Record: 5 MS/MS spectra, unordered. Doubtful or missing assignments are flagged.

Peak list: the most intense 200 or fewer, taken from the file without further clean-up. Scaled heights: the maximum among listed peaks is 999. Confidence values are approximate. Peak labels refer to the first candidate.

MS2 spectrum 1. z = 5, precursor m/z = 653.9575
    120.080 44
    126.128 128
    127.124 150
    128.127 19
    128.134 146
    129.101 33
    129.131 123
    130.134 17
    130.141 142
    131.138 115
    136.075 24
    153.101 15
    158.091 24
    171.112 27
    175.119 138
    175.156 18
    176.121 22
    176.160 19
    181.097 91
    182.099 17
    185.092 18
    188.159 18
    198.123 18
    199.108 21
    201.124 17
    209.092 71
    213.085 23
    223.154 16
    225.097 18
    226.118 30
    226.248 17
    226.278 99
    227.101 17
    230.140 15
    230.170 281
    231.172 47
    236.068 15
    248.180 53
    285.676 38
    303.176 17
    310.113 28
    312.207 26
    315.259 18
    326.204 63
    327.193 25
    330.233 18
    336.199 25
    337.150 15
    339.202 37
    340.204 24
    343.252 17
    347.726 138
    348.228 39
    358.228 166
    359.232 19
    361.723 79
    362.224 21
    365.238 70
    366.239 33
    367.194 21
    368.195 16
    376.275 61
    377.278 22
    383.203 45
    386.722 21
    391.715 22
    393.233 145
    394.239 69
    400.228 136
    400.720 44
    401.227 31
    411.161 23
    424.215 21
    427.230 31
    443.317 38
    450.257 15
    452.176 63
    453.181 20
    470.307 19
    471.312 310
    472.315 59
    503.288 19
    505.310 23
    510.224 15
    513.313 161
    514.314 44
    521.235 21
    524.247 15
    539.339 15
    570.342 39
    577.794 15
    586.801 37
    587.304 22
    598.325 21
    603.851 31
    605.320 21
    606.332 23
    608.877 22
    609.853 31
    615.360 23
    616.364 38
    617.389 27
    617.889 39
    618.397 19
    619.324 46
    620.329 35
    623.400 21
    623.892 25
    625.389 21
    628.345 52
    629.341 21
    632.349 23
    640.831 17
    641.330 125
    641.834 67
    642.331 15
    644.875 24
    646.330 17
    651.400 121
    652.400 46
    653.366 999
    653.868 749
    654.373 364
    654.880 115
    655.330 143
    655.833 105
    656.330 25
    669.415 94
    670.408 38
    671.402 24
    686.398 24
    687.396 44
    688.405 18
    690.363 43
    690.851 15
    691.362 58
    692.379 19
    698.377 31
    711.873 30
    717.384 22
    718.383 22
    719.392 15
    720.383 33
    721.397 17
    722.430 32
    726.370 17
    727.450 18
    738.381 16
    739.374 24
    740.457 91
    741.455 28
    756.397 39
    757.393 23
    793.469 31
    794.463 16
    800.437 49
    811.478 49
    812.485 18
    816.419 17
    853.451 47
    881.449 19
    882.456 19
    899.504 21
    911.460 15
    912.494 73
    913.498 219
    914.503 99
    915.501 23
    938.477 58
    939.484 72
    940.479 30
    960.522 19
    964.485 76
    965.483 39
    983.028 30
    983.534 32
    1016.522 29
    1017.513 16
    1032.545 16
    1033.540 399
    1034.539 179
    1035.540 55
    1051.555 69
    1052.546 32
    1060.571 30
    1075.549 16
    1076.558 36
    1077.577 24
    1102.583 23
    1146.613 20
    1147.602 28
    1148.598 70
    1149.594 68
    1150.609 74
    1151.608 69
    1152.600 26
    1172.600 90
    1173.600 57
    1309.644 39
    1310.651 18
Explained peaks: no assignments
Sequence: unassigned

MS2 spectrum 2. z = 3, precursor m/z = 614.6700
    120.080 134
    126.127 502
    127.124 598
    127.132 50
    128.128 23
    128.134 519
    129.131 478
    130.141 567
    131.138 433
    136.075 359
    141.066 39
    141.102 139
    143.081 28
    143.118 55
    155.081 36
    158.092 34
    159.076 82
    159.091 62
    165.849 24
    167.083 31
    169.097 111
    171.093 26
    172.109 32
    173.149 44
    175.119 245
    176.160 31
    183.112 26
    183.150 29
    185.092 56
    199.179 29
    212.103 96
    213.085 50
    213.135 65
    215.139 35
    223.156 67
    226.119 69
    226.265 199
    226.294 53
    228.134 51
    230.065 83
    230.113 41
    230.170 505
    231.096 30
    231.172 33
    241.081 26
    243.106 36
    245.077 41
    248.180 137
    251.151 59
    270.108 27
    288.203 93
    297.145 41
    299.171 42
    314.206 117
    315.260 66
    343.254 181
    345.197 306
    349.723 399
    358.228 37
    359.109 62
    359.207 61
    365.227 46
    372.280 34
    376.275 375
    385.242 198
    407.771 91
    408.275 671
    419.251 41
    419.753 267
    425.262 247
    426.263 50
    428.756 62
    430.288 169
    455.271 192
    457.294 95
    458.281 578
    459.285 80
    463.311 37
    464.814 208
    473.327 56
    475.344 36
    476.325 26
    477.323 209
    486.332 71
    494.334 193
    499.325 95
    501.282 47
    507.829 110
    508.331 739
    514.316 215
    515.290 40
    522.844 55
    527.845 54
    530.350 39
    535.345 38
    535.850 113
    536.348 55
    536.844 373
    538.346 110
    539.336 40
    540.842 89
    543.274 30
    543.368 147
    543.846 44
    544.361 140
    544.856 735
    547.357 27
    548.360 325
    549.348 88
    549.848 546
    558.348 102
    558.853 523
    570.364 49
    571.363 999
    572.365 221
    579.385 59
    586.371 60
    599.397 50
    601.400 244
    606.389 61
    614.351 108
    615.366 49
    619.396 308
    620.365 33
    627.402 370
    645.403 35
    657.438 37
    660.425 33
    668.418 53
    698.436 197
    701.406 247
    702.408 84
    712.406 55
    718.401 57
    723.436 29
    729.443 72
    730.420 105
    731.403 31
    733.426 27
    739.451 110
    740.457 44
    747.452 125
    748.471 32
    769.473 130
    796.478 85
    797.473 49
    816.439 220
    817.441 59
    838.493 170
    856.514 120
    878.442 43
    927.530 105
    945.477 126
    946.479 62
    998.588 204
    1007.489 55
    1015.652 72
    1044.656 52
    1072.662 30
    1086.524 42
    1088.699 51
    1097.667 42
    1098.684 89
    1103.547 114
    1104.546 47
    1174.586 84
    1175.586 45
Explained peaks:
- 175.119: y1 +R
- 288.203: y2 +I
- 425.262: y3 +H
- 213.135: y3^2+
- 538.346: y4 +I
- 701.406: y5 +Y
- 816.439: y6 +D
- 945.477: y7 +E
- 1103.547: y9 +GT
- 1174.586: y10 +A
- 345.197: b1 +(+229.16)-D
- 458.281: b2 +L
- 571.363: b3 +L
- 668.418: b4 +P
- 739.451: b5 +A
- 796.478: b6 +G
- 158.092: y1-17
- 1086.524: y9-17
- 543.274: y9-18^2+
- 430.288: a2
- 543.368: a3
- 212.103: int(AGT-18)
- 226.119: int(PAG)
- 230.113: int(AGT)
- 136.075: imm. Y
- 230.170: intact tag
- 126.127: tag reporter
- 127.124: tag reporter
- 127.132: tag reporter
- 128.128: tag reporter
- 128.134: tag reporter
- 129.131: tag reporter
- 130.141: tag reporter
- 131.138: tag reporter
- 231.172: intact tag 13C
- 426.263: y3 13C
- 459.285: b2 13C
- 572.365: b3 13C
- 702.408: y5 13C
- 740.457: b5 13C
- 817.441: y6 13C
- 946.479: y7 13C
- 1104.546: y9 13C
- 1175.586: y10 13C
Sequence: (+229.16)-DLLPAGTEDYIHIR - 99%
Chemical formula: C80[13C]4H133N20[15N]O25; Cleavages seen: 13 of 13; Stretches of unproven order: none

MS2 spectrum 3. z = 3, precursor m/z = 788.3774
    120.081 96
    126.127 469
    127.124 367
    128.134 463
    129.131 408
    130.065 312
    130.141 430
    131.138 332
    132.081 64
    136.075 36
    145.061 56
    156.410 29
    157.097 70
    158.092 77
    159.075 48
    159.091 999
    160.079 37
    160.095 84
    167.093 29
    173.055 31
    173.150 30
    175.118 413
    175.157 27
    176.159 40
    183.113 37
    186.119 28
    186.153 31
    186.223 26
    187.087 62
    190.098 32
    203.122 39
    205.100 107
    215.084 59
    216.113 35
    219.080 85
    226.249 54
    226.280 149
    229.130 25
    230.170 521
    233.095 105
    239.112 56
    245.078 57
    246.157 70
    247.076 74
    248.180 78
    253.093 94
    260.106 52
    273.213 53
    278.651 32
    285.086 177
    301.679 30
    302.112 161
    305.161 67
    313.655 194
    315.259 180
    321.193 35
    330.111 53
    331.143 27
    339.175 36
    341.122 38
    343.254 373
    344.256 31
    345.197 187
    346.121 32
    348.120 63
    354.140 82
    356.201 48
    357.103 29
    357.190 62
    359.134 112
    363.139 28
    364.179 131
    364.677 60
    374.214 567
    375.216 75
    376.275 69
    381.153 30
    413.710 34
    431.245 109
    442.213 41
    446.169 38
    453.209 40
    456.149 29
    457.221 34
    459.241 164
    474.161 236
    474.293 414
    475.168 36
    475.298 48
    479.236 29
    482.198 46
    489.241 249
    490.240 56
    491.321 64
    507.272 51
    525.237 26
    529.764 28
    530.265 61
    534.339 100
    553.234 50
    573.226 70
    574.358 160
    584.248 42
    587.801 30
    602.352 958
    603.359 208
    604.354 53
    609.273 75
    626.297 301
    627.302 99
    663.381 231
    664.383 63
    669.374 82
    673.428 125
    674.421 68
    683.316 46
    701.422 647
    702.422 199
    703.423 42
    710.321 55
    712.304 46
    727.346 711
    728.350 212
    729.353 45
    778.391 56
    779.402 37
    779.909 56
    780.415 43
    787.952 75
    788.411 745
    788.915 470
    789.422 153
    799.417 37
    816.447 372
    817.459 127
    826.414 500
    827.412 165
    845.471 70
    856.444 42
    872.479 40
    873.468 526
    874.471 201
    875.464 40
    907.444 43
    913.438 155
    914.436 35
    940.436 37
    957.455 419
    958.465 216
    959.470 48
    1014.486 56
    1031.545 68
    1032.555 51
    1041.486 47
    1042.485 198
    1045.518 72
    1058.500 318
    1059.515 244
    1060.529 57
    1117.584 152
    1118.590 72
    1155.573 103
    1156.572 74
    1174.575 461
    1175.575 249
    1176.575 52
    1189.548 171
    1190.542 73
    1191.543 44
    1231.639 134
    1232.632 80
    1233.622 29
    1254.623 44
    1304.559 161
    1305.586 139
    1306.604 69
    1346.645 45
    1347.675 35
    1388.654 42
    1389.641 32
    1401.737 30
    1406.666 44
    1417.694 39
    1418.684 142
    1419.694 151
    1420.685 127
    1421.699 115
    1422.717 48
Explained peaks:
- 175.118: y1 +R
- 246.157: y2 +A
- 374.214: y3 +Q
- 489.241: y4 +D
- 626.297: y5 +H
- 313.655: y5^2+
- 727.346: y6 +T
- 364.179: y6^2+
- 826.414: y7 +V
- 413.710: y7^2+
- 957.455: y8 +M
- 479.236: y8^2+
- 1058.500: y9 +T
- 1189.548: y10 +M
- 1304.559: y11 +D
- 343.254: b1 +(+229.16)-I
- 474.293: b2 +M
- 602.352: b3 +Q
- 701.422: b4 +V
- 816.447: b5 +N(+0.98)
- 873.468: b6 +G
- 1174.575: b8 +WD
- 1406.666: b10 +MT
- 158.092: y1-17
- 229.130: y2-17
- 356.201: y3-18
- 357.190: y3-17
- 609.273: y5-17
- 710.321: y6-17
- 940.436: y8-17
- 1041.486: y9-17
- 799.417: b5-17
- 856.444: b6-17
- 1388.654: b10-18
- 315.259: a1
- 574.358: a3
- 673.428: a4
- 845.471: a6
- 145.061: int(N(+0.98)G-28)
- 173.055: int(N(+0.98)G)
- 205.100: int(MT-28)
- 215.084: int(MT-18)
- 219.080: int(DM-28)
- 233.095: int(MT)
- 239.112: int(TH)
- 247.076: int(DM)
- 253.093: int(HD)
- 260.106: int(MQ)
- 302.112: int(WD)
- 330.111: int(DMT-18)
- 348.120: int(DMT)
- 354.140: int(THD)
- 359.134: int(N(+0.98)GW)
- 381.153: int(HDQ)
- 453.209: int(VTHD)
- 474.161: int(N(+0.98)GWD)
- 482.198: int(THDQ)
- 159.091: imm. W
- 230.170: intact tag
- 126.127: tag reporter
- 127.124: tag reporter
- 128.134: tag reporter
- 129.131: tag reporter
- 130.141: tag reporter
- 131.138: tag reporter
- 160.095: imm. W 13C
- 344.256: b1 13C
- 375.216: y3 13C
- 475.168: int(N(+0.98)GWD) 13C
- 475.298: b2 13C
- 490.240: y4 13C
- 603.359: b3 13C
- 627.302: y5 13C
- 702.422: b4 13C
- 703.423: b4 13C2
- 728.350: y6 13C
- 729.353: y6 13C2
- 827.412: y7 13C
- 874.471: b6 13C
- 958.465: y8 13C
- 959.470: y8 13C2
- 1175.575: b8 13C
- 1176.575: b8 13C2
- 1190.542: y10 13C
- 1191.543: y10 13C2
Sequence: (+229.16)-IMQVN(+0.98)GWDMTMVTHDQAR - 99%
Chemical formula: C97[13C]4H160N27[15N]O31S3; Cleavages seen: 17 of 17; Stretches of unproven order: none

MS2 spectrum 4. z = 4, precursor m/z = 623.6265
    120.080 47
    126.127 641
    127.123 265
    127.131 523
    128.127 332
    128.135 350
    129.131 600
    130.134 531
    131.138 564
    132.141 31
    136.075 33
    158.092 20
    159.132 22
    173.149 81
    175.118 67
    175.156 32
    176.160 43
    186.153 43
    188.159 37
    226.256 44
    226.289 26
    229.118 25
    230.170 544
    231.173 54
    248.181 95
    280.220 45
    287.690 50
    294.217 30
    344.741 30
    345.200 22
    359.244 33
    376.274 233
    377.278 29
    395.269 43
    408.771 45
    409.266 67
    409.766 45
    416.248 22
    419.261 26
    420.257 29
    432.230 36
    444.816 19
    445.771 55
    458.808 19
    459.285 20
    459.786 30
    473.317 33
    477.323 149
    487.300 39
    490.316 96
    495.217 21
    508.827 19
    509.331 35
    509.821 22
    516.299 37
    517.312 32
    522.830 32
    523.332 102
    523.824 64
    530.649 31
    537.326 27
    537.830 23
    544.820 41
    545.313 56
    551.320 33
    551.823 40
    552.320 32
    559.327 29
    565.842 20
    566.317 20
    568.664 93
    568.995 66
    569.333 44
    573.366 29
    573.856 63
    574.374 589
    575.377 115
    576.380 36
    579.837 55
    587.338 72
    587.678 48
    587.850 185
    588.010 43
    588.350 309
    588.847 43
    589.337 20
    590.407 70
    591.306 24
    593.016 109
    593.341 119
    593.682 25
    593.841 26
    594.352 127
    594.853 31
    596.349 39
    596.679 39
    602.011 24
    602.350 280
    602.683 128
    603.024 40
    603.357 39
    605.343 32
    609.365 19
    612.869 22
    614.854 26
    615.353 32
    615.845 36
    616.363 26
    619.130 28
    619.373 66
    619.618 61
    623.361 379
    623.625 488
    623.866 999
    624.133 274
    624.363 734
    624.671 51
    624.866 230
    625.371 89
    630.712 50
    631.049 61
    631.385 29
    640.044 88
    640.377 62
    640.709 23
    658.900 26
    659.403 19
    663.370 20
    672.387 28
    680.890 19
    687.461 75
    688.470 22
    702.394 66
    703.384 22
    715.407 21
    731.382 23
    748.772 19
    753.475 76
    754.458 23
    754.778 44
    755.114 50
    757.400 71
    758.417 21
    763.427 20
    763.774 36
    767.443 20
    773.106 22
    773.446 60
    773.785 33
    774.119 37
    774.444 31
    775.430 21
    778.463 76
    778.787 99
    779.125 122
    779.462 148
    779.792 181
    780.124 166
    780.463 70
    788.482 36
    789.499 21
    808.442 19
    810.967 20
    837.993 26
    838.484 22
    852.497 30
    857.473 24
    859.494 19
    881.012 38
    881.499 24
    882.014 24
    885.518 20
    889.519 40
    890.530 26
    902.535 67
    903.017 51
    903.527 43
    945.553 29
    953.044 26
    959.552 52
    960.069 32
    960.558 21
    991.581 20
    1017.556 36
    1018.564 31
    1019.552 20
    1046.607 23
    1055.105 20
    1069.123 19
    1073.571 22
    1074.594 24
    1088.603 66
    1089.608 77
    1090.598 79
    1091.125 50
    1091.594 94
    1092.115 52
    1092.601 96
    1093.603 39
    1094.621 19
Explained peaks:
- 376.274: y1 +K(+229.16)
- 477.323: y2 +T
- 574.374: y3 +P
- 287.690: y3^2+
- 687.461: y4 +L
- 902.535: y6 +NT
- 837.993: y10^2+
- 602.011: y11^3+ +E
- 953.044: y12^2+ +T
- 294.217: b1^2+ +(+229.16)-K(+229.16)
- 344.741: b2^2+ +T
- 409.266: b3^2+ +E
- 459.786: b4^2+ +T
- 1046.607: b5 +Q
- 523.824: b5^2+
- 530.649: b7^3+ +E(+57.02)K(+229.16)
- 852.497: b8^2+ +N
- 568.664: b8^3+
- 903.017: b9^2+ +T
- 602.350: b9^3+
- 959.552: b10^2+ +L
- 640.044: b10^3+
- 672.387: b11^3+ +P
- 359.244: y1-17
- 885.518: y6-17
- 778.463: y9-18^2+
- 619.130: precursor-18^4+
- 619.373: precursor-17^4+
- 623.625: precursor^4+
- 230.170: intact tag
- 126.127: tag reporter
- 127.123: tag reporter
- 127.131: tag reporter
- 128.127: tag reporter
- 128.135: tag reporter
- 129.131: tag reporter
- 130.134: tag reporter
- 131.138: tag reporter
- 132.141: tag reporter 13C
- 231.173: intact tag 13C
- 377.278: y1 13C
- 409.766: b3^2+ 13C
- 568.995: b8^3+ 13C
- 569.333: b8^3+ 13C2
- 575.377: y3 13C
- 576.380: y3 13C2
- 602.683: b9^3+ 13C
- 619.618: precursor-17^4+ 13C
- 640.377: b10^3+ 13C
- 640.709: b10^3+ 13C2
- 688.470: y4 13C
Sequence: (+229.16)-K(+229.16)TETQE(+57.02)K(+229.16)NTLPTK(+229.16) - 85%; or something unlisted - 15%
Chemical formula: C98[13C]16H195N23[15N]4O33; Cleavages seen: 11 of 12; Stretches of unproven order: E6-K7

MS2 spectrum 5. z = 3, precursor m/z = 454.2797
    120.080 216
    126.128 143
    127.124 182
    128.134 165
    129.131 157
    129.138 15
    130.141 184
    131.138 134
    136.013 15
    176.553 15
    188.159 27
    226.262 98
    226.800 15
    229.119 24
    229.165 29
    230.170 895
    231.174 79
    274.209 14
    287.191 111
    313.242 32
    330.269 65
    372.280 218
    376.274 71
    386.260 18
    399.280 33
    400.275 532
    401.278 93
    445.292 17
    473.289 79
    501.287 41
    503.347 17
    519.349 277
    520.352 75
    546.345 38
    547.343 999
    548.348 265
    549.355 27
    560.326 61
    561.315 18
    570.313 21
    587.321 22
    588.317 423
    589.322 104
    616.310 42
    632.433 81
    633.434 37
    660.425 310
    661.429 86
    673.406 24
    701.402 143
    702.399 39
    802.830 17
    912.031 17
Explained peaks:
- 376.274: y1 +K(+229.16)
- 473.289: y2 +D(-18.01)
- 588.317: y3 +D
- 701.402: y4 +I
- 287.191: b1 +(+229.16)-G
- 400.275: b2 +L
- 547.343: b3 +F
- 660.425: b4 +I
- 570.313: y3-18
- 372.280: a2
- 519.349: a3
- 632.433: a4
- 229.119: int(ID)
- 120.080: imm. F
- 230.170: intact tag
- 126.128: tag reporter
- 127.124: tag reporter
- 128.134: tag reporter
- 129.131: tag reporter
- 129.138: tag reporter
- 130.141: tag reporter
- 131.138: tag reporter
- 231.174: intact tag 13C
- 401.278: b2 13C
- 520.352: a3 13C
- 548.348: b3 13C
- 549.355: b3 13C2
- 589.322: y3 13C
- 633.434: a4 13C
- 661.429: b4 13C
Sequence: (+229.16)-GLFIIDD(-18.01)K(+229.16) - 80%; or (+229.16)-GLFIID(-18.01)DK(+229.16) - 10%
These differ only in where the modification sits.

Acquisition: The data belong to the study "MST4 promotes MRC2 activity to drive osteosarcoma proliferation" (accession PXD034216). Sampled organism(s): Homo sapiens. The study examines how the kinase MST4 drives osteosarcoma cell proliferation. SaOS-2 osteosarcoma cells overexpressing MST4 were compared with empty-vector control cells (three dish replicates each) by TMT-labelled quantitative proteomics, with follow-up PRM validation and siRNA knockdown of candidate proteins. The sample: strain: SaOS-2; material: osteosarcoma cells; tmt mix: MST4 overexpression and empty vector control, three replicates each. Enzyme used for proteolysis: trypsin. Spectra from Orbitrap Fusion, fragmentation method HCD.